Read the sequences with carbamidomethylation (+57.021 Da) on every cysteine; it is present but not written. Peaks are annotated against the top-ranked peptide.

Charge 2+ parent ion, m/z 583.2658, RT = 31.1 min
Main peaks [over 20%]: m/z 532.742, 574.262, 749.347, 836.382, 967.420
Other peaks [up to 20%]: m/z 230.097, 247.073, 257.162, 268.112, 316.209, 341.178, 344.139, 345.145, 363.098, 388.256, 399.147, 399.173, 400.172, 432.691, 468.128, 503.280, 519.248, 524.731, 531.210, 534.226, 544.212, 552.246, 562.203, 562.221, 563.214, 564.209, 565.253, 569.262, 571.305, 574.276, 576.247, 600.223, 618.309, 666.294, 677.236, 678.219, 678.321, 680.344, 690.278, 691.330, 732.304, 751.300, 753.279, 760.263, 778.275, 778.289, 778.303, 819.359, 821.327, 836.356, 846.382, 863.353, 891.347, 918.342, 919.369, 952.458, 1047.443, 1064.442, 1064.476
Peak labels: {"247.073": "internal MD", "257.162": "y2-H2O", "388.256": "y3", "399.173": "b4-H2O", "503.280": "y4", "532.742": "y9²⁺", "562.203": "internal PMSMD", "574.262": "precursor-H2O²⁺", "618.309": "y5", "749.347": "y6", "760.263": "b7-H2O", "778.275": "b7", "819.359": "y7-NH3", "836.382": "y7", "967.420": "y8", "1047.443": "y9-NH3", "1064.476": "y9"}
Proposed sequence: TPMSMDDLQK (0.99)
PTMs: none
Chemical formula: C47H80N12O18S2
Error: +1.3 ppm
Explained intensity: 69%
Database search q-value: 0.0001
Protein match: pyruvate, phosphate dikinase (NEF87_001511, A0ABY6HRP1)
Species: Candidatus Lokiarchaeum

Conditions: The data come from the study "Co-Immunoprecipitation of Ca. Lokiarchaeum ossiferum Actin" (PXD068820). Organism of origin: Candidatus Lokiarchaeum ossiferum. Conditions of this sample: material: formaldehyde-crosslinked cell lysate; treatment: anti-Lokiactin antibody pull-down; extract: immunoprecipitation, on-bead digest. Digestion protease: trypsin. Spectra were acquired on timsTOF HT.